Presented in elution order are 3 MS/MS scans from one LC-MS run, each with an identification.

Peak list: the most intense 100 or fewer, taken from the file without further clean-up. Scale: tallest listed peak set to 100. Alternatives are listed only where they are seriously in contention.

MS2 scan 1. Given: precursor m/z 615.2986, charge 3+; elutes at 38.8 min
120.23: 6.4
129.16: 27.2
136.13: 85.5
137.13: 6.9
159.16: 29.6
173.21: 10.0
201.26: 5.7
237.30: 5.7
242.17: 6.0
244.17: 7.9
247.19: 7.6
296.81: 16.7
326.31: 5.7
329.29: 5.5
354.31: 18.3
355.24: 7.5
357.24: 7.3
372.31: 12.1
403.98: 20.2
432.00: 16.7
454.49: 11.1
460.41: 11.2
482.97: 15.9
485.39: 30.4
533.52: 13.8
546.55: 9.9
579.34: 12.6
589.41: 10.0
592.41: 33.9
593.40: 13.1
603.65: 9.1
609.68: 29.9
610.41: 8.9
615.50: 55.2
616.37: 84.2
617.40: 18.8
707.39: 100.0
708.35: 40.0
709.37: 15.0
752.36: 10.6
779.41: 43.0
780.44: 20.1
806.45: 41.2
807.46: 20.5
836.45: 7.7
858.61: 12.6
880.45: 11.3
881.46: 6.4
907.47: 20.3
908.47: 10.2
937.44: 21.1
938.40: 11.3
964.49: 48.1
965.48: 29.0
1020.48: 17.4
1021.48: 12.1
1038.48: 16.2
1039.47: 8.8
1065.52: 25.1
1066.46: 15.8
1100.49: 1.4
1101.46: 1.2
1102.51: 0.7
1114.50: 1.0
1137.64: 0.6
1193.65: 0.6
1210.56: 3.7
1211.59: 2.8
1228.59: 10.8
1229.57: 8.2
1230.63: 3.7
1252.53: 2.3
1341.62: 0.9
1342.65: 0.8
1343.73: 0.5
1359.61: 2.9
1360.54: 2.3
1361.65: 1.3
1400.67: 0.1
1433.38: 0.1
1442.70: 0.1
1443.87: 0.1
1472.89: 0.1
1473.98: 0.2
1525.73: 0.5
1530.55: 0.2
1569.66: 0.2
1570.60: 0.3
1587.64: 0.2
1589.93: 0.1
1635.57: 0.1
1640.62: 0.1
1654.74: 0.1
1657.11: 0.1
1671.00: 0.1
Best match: KGADIMYTGTVDCWRK - 0.90
Neutral mass: 1842.874 Da
Peaks accounted for: y1-H2O+ or b3++ = 129.16, immonium Y = 136.13, immonium W = 159.16, y4++ = 296.81, y5++ or b4-H2O+ = 354.31, b4+ = 372.31, y6++ = 403.98, b8-H2O++ = 432.00, y7++ = 454.49, b9-H2O++ = 460.41, y8++ = 482.97, b5+ = 485.39, y9++ = 533.52, y4+ = 592.41, y4+ M+1 = 593.40, parent-H2O+++ = 609.68, y5+ = 707.39, y5+ M+1 = 708.35, b7+ = 779.41, b7+ M+1 = 780.44, y6+ = 806.45, y6+ M+1 = 807.46, y15++ = 858.61, b8+ = 880.45, b8+ M+1 = 881.46, y7+ = 907.47, y7+ M+1 = 908.47, b9+ = 937.44, b9+ M+1 = 938.40, y8+ = 964.49, y8+ M+1 = 965.48, b10-H2O+ = 1020.48, b10-H2O+ M+1 = 1021.48, b10+ = 1038.48, b10+ M+1 = 1039.47, y9+ = 1065.52, y9+ M+1 = 1066.46, b11+ = 1137.64, y10-H2O+ = 1210.56, y10+ = 1228.59, y10+ M+1 = 1229.57, b12+ = 1252.53, y11+ = 1359.61, y11+ M+1 = 1360.54

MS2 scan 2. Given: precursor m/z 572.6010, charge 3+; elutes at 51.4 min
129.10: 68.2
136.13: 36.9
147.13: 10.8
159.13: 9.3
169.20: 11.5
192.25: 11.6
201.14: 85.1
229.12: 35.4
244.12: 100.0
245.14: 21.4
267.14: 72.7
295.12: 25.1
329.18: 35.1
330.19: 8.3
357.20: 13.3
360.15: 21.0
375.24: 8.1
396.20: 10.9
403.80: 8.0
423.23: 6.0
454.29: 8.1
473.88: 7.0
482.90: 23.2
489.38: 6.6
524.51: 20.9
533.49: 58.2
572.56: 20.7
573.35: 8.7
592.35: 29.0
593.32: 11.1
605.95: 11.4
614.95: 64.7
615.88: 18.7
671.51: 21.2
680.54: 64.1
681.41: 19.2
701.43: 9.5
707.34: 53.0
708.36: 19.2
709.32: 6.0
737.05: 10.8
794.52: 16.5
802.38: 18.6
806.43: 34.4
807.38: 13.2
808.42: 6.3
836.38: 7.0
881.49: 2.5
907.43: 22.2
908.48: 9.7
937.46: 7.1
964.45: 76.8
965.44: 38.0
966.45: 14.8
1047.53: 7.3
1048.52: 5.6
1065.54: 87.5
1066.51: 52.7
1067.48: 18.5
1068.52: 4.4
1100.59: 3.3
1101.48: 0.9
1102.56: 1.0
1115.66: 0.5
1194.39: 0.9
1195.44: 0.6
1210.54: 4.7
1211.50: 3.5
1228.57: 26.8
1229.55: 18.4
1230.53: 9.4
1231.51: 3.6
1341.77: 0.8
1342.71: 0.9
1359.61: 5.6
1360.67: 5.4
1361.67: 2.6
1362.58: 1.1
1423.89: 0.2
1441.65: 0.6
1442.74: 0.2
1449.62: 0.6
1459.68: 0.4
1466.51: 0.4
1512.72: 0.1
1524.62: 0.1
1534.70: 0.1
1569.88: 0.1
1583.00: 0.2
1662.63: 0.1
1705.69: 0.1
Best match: GADIMYTGTVDCWRK - 0.90
Neutral mass: 1714.781 Da
Peaks accounted for: b2+ = 129.10, immonium Y = 136.13, y1+ = 147.13, immonium W = 159.13, b3+ = 244.12, a4+ = 329.18, b4+ = 357.20, b8-H2O++ = 396.20, y6++ = 403.80, y7++ = 454.29, y8-H2O++ = 473.88, y8++ = 482.90, y3+ = 489.38, y9++ = 533.49, y4+ = 592.35, y4+ M+1 = 593.32, y10++ = 614.95, y11-H2O++ = 671.51, y11++ = 680.54, y5+ = 707.34, y5+ M+1 = 708.36, y12++ = 737.05, y13++ = 794.52, y6+ = 806.43, y6+ M+1 = 807.38, y7+ = 907.43, y7+ M+1 = 908.48, y8+ = 964.45, y8+ M+1 = 965.44, y9-H2O+ = 1047.53, y9+ = 1065.54, y9+ M+1 = 1066.51, y10-H2O+ = 1210.54, y10-H2O+ M+1 = 1211.50, y10+ = 1228.57, y10+ M+1 = 1229.55, y11+ = 1359.61, y11+ M+1 = 1360.67

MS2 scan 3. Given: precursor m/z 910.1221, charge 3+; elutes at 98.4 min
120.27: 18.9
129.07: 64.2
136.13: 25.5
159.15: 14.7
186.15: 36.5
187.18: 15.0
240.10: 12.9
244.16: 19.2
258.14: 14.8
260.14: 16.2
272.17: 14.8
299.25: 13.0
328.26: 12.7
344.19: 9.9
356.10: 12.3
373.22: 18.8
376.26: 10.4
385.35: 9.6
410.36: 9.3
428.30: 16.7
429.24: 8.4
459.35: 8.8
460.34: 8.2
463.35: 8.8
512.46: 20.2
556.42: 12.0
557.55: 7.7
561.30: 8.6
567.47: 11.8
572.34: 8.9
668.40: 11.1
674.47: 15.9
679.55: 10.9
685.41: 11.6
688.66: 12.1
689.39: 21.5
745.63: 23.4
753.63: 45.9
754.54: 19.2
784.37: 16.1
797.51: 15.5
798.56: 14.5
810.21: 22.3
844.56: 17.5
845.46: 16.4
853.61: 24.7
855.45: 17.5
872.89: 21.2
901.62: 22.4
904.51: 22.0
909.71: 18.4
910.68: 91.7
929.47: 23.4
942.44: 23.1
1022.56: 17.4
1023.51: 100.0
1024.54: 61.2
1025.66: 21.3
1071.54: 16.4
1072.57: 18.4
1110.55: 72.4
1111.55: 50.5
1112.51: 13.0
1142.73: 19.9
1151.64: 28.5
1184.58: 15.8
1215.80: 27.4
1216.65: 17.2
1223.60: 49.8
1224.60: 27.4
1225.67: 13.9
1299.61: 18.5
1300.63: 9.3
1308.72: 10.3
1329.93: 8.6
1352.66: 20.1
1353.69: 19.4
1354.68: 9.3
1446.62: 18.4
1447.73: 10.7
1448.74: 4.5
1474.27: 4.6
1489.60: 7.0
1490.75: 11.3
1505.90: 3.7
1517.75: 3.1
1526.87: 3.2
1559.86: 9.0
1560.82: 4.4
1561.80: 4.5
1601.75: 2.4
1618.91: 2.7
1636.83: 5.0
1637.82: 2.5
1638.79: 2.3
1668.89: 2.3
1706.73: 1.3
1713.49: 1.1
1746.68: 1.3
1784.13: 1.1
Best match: IGKEQELFFFHELSPGSCFFLPR - 0.90
Neutral mass: 2727.344 Da
Peaks accounted for: immonium F = 120.27, y2+ = 272.17, b3+ = 299.25, y3+ = 385.35, b4+ = 428.30, y9++ = 512.46, b5+ = 556.42, y5+ = 679.55, b6+ = 685.41, y13++ = 745.63, b12++ = 753.63, b14-H2O++ = 844.56, b14++ or y21+++ = 853.61, parent-H2O+++ = 904.51, y17++ = 1022.56, y9+ = 1023.51, y9+ M+1 = 1024.54, y10+ = 1110.55, y10+ M+1 = 1111.55, y20++ = 1215.80, y11+ = 1223.60, y11+ M+1 = 1224.60, y12+ = 1352.66, y12+ M+1 = 1353.69, y13+ = 1489.60, b12+ = 1505.90, b13-NH3+ = 1601.75, b13+ = 1618.91, y14+ = 1636.83, y14+ M+1 = 1637.82

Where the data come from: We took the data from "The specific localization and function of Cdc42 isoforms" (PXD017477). Species of origin: Homo sapiens. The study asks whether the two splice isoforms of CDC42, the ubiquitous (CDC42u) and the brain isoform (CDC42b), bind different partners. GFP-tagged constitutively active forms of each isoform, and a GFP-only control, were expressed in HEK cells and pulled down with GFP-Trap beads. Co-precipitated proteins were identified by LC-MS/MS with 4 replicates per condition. GFP-Trap pull-down from transfected HEK cell lysates, on-bead trypsin/LysC digestion, C18 StageTip desalting; nanoLC C18 50 cm, 100 min gradient, Orbitrap Fusion with HCD and ion-trap MS/MS; Sequest HT/Proteome Discoverer search results (.msf). Conditions of this sample: strain: HEK; material: cell lysate; extract: GFP-Trap immunoprecipitation, on-bead trypsin/LysC digest; time: 2 days after transfection. The protein sample was treated with trypsin for digestion. Acquired on Orbitrap Fusion with HCD. The fragment scans are low resolution (about ±0.5 m/z).